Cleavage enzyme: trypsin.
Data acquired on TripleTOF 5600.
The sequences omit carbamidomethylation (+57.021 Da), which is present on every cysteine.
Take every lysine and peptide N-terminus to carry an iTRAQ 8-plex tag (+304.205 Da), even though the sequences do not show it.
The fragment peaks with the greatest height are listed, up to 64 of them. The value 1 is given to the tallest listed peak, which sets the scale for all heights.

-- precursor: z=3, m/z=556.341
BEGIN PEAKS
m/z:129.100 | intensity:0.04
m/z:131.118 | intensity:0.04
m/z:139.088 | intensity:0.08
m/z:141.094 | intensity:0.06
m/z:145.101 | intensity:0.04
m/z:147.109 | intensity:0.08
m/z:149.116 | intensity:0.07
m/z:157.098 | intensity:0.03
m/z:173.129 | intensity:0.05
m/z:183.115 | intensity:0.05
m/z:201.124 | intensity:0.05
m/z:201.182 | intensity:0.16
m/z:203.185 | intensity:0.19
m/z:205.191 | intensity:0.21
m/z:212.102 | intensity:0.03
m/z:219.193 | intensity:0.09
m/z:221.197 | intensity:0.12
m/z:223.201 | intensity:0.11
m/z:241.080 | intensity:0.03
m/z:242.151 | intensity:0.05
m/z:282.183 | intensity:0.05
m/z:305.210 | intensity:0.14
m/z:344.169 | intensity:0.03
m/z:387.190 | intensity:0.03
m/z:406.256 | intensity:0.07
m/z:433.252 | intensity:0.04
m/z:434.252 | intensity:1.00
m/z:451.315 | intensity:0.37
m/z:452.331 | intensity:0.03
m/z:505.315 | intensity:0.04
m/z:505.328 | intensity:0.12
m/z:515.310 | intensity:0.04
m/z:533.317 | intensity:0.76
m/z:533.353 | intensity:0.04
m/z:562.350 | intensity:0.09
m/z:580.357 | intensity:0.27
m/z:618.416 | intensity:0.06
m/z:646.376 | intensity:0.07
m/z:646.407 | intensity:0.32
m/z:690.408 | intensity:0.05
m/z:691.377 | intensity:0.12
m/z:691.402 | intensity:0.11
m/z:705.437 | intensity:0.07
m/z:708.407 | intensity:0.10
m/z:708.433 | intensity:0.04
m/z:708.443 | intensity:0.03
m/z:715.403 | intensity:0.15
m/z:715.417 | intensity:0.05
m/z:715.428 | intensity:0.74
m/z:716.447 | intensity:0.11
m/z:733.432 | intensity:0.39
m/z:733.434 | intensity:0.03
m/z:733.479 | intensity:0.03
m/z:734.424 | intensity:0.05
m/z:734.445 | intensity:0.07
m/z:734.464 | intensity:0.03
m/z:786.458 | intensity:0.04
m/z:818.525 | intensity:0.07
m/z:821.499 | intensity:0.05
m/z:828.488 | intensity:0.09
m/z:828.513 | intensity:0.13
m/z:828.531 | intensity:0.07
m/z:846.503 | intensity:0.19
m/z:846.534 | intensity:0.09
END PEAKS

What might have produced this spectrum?
EVLSLLQEK
Confidence in the match: 99%

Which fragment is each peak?
intact tag 305.210 | a1 406.256 | b1 434.252 | y1 451.315 | a2 505.328 | b2-H2O 515.310 | b2 533.317 | y2-H2O 562.350 | y2 580.357 | b3 646.407 | y3-H2O 690.408 | a4 705.437 | b4-H2O 715.428 | b4 733.434 | y4 821.499 | b5-H2O 828.513

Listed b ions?
b1, b2, b3 and b4.

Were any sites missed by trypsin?
None were missed.